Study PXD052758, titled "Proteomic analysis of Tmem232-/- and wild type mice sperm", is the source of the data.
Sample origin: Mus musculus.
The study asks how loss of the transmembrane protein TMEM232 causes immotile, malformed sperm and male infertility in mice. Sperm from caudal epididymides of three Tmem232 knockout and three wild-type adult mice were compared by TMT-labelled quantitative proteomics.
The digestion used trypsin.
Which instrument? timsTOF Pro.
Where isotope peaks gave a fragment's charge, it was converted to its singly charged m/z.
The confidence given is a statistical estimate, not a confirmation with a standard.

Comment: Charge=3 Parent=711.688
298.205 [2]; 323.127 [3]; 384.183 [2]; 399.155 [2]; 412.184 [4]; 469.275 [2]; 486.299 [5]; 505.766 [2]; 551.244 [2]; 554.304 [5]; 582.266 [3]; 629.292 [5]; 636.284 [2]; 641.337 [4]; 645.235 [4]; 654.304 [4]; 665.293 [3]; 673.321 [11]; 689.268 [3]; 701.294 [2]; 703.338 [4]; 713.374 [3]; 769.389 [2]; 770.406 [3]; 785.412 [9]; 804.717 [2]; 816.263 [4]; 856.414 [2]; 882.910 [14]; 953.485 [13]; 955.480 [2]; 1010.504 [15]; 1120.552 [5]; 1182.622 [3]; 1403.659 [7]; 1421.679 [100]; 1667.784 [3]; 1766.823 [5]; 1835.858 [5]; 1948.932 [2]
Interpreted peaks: y17++ 882.91 | y6+ 673.32 | y18+ 1835.86 | b16-H2O++ 770.41 | y16+ 1667.78 | y19+ 1948.93
Peptide call: ALLAPLASHEAGEAEPGSQER (prob. 90%)
Modifications: none
Calculated mass: 2132.0498 Da
Matched intensity: 14%
Cleavages seen: 5 of 20
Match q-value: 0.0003
Organism: Mus musculus
Precursor neutral mass: 2132.042 Da